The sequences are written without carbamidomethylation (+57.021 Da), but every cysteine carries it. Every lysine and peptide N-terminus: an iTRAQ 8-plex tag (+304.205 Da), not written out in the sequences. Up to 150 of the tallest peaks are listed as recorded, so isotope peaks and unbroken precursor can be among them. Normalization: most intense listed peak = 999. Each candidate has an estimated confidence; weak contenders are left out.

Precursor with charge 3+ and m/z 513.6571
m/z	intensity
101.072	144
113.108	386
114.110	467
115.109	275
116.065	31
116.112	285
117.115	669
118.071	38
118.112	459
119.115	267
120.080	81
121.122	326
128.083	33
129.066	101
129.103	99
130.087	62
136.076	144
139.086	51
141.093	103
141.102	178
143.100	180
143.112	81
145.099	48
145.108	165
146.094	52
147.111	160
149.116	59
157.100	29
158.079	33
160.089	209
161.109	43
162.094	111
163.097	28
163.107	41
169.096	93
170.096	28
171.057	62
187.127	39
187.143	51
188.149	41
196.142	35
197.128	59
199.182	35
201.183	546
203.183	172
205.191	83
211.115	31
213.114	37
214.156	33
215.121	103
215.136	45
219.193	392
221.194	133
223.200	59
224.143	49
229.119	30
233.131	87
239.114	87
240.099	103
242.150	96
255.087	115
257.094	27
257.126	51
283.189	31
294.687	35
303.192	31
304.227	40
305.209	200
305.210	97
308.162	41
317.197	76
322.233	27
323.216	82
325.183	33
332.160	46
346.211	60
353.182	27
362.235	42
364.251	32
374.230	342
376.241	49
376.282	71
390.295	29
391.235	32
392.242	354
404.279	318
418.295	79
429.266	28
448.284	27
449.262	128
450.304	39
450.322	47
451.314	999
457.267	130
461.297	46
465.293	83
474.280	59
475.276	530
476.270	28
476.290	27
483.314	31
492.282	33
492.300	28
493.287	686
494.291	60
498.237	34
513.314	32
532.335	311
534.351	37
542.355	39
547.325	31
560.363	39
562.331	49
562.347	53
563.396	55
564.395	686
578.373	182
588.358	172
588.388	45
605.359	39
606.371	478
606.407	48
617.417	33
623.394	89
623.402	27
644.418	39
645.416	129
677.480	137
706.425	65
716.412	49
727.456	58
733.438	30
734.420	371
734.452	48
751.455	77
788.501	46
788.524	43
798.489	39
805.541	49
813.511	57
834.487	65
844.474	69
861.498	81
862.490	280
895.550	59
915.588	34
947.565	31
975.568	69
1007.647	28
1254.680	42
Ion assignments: 113.108 = tag reporter | 114.110 = tag reporter | 115.109 = tag reporter | 116.112 = tag reporter | 117.115 = tag reporter | 118.112 = tag reporter | 119.115 = tag reporter | 121.122 = tag reporter | 305.210 = whole tag | 364.251 = a(1) | 392.242 = b(1) | 451.314 = y(1) | 465.293 = a(2) | 475.276 = b(2)-H2O | 493.287 = b(2) | 494.291 = b(2) 13C | 564.395 = y(2) | 578.373 = a(3) | 588.358 = b(3)-H2O | 606.371 = b(3) | 677.480 = y(3) | 716.412 = b(4)-H2O | 734.420 = b(4) | 805.541 = y(4) | 834.487 = a(5) | 844.474 = b(5)-H2O | 862.490 = b(5) | 975.568 = b(6)
Candidate: STLQQLLK (confidence 99%)
Formula: C55[13C]14H123N17[15N]2O19
Bonds covered: 7 of 7
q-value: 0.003
Source protein: Condensin complex subunit 1 (Ncapd2, Q8K2Z4)
Protein's organism: Mus musculus
Precursor neutral mass: 1537.949 Da

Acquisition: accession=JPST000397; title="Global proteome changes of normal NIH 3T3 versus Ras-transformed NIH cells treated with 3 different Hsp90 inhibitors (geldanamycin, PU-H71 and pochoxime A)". The analysed material came from Mus musculus. The sample: material: cultured fibroblast cells; time: 24 h treatment; medium: DMEM with 10% fetal bovine serum; mixed in run: normal NIH-3T3 and Ras-transformed NIH-3T3 cells treated with vehicle (DMSO), geldanamycin, PU-H71 or pochoxime A. Cleaved with trypsin. Instrument: TripleTOF 5600.